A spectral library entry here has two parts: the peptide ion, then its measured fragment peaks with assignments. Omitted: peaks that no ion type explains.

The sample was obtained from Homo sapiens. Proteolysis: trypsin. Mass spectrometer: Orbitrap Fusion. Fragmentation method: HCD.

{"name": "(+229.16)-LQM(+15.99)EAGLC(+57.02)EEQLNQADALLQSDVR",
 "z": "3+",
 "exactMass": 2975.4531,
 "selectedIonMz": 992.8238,
 "mz": [133.0426, 175.1184, 230.1693, 274.1866, 315.2579, 343.2524, 419.1219, 471.3089, 604.3041, 717.3838, 747.3885, 811.4484, 818.4252, 830.4756, 875.4481, 901.5070, 924.5352, 988.5308, 1016.5350, 1087.5723, 1148.5635, 1213.6030, 1329.6736, 1406.6479],
 "rel_int": [37, 45, 100, 91, 17, 28, 17, 16, 25, 33, 19, 26, 28, 20, 64, 50, 21, 65, 38, 40, 31, 18, 32, 19],
 "annotation": ["imm(C(cam))", "y1", "intact tag", "y2", "a1", "b1", "internal C(+57.02)EE", "b2", "y5", "y6", "b4", "b6-CH4SO", "b5", "y7", "b6", "y8", "b7-CH4SO", "b7", "y9", "y10", "b8", "b9-CH4SO", "y12", "b10"]}
Certainty: near certain

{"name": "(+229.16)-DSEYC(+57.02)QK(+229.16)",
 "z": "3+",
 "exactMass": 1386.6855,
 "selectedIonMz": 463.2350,
 "mz": [133.0425, 136.0751, 230.1693, 244.1583, 324.1757, 345.1962, 376.2746, 404.2329, 414.2174, 432.2277, 487.3052, 504.3338, 533.2769, 543.2552, 561.2690, 664.3636, 696.3375, 724.3320],
 "rel_int": [14, 100, 19, 1, 1, 3, 16, 1, 2, 8, 9, 13, 11, 2, 30, 4, 5, 4],
 "annotation": ["imm(C(cam))", "imm(Y)", "intact tag", "y2-NH3 2+", "y3-NH3 2+", "b1", "y1", "a2", "y4 2+", "b2", "y2-NH3", "y2", "a3", "b3-H2O", "b3", "y3", "a4", "b4"]}
Certainty: near certain

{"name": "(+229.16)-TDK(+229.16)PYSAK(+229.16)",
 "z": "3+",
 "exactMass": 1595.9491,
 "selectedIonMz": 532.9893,
 "mz": [230.1693, 331.2151, 376.2739, 402.2542, 446.2437, 447.3130, 576.3606, 633.8673, 697.4095, 794.4603],
 "rel_int": [100, 11, 18, 14, 62, 20, 43, 10, 13, 58],
 "annotation": ["intact tag", "b1", "y1", "b3 2+", "b2", "y2", "y6 2+", "y7 2+", "y4", "y5"]}
Certainty: near certain

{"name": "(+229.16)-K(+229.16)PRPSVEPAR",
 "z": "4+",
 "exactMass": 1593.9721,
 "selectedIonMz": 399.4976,
 "mz": [158.0919, 172.1075, 175.1183, 230.1694, 294.2169, 326.1822, 342.2258, 343.2074, 375.2528, 394.9973, 395.2499, 412.2792, 418.2619, 450.6133, 454.2409, 472.2531, 504.3234, 553.8572, 571.3146, 626.8908, 658.3535, 755.4016],
 "rel_int": [16, 9, 78, 100, 29, 12, 13, 79, 11, 8, 9, 46, 47, 13, 15, 23, 44, 14, 12, 23, 8, 24],
 "annotation": ["y1-NH3", "y3 2+", "y1", "intact tag", "b1 2+", "y3-NH3", "b5 3+", "y3", "b6 3+", "parent-H2O 4+", "parent-H2O 4+ 13C", "b3-NH3 2+", "b7 3+", "b8 3+", "y4-H2O", "y4", "b5-NH3 2+", "b6-NH3 2+", "y5", "b7 2+", "y6", "y7"]}
Certainty: very likely

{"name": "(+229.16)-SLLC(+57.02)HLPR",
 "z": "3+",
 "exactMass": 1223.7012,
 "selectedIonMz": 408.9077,
 "mz": [133.0426, 158.0925, 175.1185, 223.1541, 230.1700, 251.1503, 255.1443, 261.6602, 272.1703, 289.2072, 298.0961, 317.2011, 385.2552, 402.2912, 411.1814, 412.2732, 420.7339, 430.2859, 515.3701, 522.3150, 543.3687, 675.4095, 682.3452, 703.3962, 795.4294],
 "rel_int": [54, 12, 63, 14, 51, 9, 22, 18, 69, 6, 12, 38, 44, 24, 7, 7, 4, 100, 8, 38, 50, 14, 21, 29, 4],
 "annotation": ["imm(C(cam))", "y1-NH3", "y1", "internal HL-CO", "intact tag", "internal HL", "y2-NH3", "y4 2+", "y2", "a1", "internal C(+57.02)H", "b1", "y3", "a2", "internal LC(+57.02)H", "b2-H2O", "b5 2+", "b2", "a3", "y4", "b3", "a4", "y5", "b4", "y6"]}
Certainty: near certain